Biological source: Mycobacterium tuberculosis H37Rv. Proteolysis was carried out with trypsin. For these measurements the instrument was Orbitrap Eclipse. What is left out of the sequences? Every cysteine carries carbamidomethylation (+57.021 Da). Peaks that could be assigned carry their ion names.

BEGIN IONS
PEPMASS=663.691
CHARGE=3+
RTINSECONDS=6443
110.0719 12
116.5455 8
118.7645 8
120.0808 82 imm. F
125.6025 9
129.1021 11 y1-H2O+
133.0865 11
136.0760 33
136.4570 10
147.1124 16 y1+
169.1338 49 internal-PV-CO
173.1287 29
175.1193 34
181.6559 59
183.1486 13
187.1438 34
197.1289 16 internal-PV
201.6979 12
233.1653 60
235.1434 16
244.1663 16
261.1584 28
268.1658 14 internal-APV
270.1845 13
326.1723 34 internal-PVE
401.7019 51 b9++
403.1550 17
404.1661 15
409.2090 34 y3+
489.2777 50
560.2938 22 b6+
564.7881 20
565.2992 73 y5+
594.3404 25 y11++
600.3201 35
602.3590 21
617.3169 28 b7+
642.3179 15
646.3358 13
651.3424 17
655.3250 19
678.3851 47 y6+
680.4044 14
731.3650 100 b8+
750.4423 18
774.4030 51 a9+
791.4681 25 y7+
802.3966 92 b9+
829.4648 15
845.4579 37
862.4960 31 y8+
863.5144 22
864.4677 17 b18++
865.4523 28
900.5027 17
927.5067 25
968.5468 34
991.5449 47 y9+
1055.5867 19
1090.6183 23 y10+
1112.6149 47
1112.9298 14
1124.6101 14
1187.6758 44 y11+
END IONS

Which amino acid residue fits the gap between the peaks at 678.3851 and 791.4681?
With a residue mass of 113.0841, leucine or isoleucine (L/I) matches the gap of 113.0830.

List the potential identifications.
RFGAGAGNAPVEALIGVFDK - 0.99

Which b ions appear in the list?
b6, b7, b8, b9 and b18.